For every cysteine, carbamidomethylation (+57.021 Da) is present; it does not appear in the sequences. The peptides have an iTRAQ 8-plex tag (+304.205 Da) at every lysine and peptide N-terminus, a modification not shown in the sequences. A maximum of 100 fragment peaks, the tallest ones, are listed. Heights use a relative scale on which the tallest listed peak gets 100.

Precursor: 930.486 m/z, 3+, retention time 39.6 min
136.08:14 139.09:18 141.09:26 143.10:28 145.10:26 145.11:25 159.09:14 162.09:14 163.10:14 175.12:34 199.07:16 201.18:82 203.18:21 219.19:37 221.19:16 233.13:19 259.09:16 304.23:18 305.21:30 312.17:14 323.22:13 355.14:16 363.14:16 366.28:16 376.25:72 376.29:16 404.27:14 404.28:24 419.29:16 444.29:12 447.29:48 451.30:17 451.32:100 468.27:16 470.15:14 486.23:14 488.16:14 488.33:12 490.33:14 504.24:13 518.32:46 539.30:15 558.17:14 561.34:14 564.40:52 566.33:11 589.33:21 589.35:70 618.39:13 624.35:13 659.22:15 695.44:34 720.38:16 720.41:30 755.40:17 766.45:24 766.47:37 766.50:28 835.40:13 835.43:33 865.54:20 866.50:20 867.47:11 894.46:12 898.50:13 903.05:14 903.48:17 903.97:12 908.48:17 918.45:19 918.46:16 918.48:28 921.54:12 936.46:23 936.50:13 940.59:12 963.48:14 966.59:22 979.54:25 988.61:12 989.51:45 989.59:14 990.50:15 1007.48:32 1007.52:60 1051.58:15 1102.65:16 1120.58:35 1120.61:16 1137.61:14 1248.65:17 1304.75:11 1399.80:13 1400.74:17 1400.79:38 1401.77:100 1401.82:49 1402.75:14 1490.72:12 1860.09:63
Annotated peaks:
| m/z | ion |
|---|---|
| 451.32 | y1 +K |
| 564.40 | y2 +I |
| 695.44 | y3 +M |
| 766.47 | y4 +A |
| 865.54 | y5 +V |
| 966.59 | y6 +T |
| 835.40 | y12++ |
| 376.25 | b1 +A |
| 447.29 | b2 +A |
| 518.32 | b3 +A |
| 589.35 | b4 +A |
| 720.41 | b5 +M |
| 835.43 | b6 +D |
| 936.46 | b7 +T |
| 1007.52 | b8 +A |
| 1120.58 | b9 +I |
| 1248.65 | b10 +Q |
| 539.30 | y7-H2O++ |
| 918.48 | y14-H2O++ |
| 918.46 | b7-H2O |
| 989.51 | b8-H2O |
| 419.29 | a2 |
| 490.33 | a3 |
| 488.16 | int QEDD |
| 305.21 | whole tag |
ID: AAAAMDTAIQEDDSETVAMIK
Posterior probability: 0.99
Chemical formula: C103[13C]14H197N29[15N]2O42S2
Precursor neutral mass: 2788.436 Da

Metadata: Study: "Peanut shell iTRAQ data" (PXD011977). Sampled organism(s): Arachis hypogaea. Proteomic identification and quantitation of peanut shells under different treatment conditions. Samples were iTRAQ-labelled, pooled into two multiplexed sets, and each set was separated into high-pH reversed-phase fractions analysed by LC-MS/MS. Conditions of this sample: run type: fraction series; material: shell; extract: high-pH reversed-phase peptide fraction; itraq channels: mixed treatment conditions. The sample was digested using trypsin. What were the spectra measured on? TripleTOF 5600.